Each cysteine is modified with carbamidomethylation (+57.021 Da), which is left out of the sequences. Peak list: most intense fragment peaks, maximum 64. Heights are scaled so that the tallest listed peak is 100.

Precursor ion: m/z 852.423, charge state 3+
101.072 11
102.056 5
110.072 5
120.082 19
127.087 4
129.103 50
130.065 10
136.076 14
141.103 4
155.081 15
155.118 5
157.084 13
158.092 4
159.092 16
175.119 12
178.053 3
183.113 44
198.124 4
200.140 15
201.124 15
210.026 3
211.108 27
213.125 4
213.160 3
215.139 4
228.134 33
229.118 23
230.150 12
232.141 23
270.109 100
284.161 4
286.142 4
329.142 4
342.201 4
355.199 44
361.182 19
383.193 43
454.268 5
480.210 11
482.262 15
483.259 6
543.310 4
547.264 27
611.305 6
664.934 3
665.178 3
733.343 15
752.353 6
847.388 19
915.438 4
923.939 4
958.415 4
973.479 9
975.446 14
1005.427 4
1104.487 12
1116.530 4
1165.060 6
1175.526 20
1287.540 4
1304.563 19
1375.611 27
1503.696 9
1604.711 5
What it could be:
#1 LNPGDIVELTKAEAEQNWWEGR - 0.99
Modified residues: none; Molecular formula: C113H171N31O37; Explained intensity: 61%; Bond coverage: 15 of 21; Protein: Proto-oncogene vav (VAV1, P15498); Taxon: Homo sapiens
Interpreted peaks: 270.109 int PGD | 383.193 int PGDI | 228.134 b2 | 1375.611 y11 | 211.108 b2-17 | 547.264 y4 | 232.141 y2 | 1175.526 y9 | 1304.563 y10 | 361.182 y3 | 847.388 y6 | 159.092 imm. W | 200.140 a2 | 733.343 y5 | 482.262 int PGDIV | 975.446 y7 | 1104.487 y8 | 175.119 y1 | 480.210 b5-17 | 101.072 imm. Q | 1503.696 y12 | 973.479 y16^2 | 611.305 int PGDIVE | 752.353 y12^2 | 102.056 imm. E | 1287.540 y10-17 | 342.201 int IVE | 158.092 y1-17 | 923.939 y15^2 | 286.142 int GDI | 958.415 y7-17

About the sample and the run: The sample comes from Homo sapiens. Recorded for this sample: material: peripheral blood mononuclear cells; treatment: untreated control; extract: cytoplasmic proteins; method: LC-MS/MS, Q Exactive. The protease here was trypsin. Fragment ions were generated by HCD.